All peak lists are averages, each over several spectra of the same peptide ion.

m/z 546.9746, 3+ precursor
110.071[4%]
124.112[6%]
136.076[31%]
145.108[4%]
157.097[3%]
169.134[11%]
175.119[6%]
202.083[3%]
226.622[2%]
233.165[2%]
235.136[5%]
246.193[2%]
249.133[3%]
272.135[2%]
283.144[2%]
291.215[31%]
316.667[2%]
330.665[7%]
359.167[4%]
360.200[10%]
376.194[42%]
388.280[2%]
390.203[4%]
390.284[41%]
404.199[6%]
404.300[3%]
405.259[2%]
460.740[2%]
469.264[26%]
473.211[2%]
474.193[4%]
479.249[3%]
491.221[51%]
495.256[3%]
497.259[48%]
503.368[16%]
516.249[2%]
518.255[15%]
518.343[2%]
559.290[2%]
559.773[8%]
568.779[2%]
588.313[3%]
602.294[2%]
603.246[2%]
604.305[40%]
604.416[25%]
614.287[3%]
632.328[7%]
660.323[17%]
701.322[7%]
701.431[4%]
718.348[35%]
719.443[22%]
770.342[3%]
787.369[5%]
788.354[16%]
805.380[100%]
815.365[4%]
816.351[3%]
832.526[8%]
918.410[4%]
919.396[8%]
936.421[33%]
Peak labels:
- imm. H, 110.071
- imm. Y, 136.076
- intact tag, 145.108
- b3^2, 249.133
- y1, 291.215
- b4^2, 330.665
- b2, 360.200
- y2, 390.284
- b5^2, 404.199
- b6^2, 460.740
- a3, 469.264
- b3-18, 479.249
- b3, 497.259
- y3, 503.368
- b7^2, 518.255
- b8-18^2, 559.773
- b8^2, 568.779
- y4, 604.416
- a4, 632.328
- b4, 660.323
- y5-18, 701.431
- y5, 719.443
- y6, 832.526
ID: (+144.10)-SQHYFIDTLVK(+144.10)
ID confidence: 99%
Theoretical neutral mass: 1637.9021 Da
Order taken from the database: S1-Q2

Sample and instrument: Sample species: Plasmodium falciparum. Note that fragmentation was by HCD.